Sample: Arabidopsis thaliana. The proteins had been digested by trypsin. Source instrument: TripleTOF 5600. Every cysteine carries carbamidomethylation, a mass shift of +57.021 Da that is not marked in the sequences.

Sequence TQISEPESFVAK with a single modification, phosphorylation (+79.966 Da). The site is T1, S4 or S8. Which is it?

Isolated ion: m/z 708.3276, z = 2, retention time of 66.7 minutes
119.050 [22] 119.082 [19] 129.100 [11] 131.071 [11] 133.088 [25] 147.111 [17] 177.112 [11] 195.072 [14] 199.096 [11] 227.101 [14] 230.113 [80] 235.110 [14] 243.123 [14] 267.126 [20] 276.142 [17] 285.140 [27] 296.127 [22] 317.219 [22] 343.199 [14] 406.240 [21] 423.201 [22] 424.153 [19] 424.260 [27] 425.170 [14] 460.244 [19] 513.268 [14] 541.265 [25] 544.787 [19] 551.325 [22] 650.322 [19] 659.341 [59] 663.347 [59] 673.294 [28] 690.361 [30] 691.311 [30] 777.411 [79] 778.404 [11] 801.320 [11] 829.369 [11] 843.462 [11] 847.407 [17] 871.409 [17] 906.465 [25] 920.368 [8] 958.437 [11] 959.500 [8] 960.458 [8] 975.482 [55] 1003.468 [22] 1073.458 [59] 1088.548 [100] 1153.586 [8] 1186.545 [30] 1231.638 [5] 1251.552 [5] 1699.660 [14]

Agreement with b2 at 230.113, y9 at 1073.458 and y10 at 1186.545 is found for S4 but not for T1. For y5 at 551.325, y7 at 777.411 and y8 at 906.465, S4 gives a match and placement on S8 gives none. It is on S4, making the peptide TQIS[Phospho]EPESFVAK.

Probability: 99%
Interpreted peaks:
1088.548,y10-H3PO4
230.113,b2
777.411,y7
659.341,p-H3PO4++
663.347,y6-NH3
1073.458,y9
975.482,y9-H3PO4
1186.545,y10
906.465,y8
541.265,b5-H3PO4
317.219,y3
551.325,y5
544.787,y10-H3PO4++
147.111,y1
235.110,int SF
343.199,b3
1251.552,b11-H2O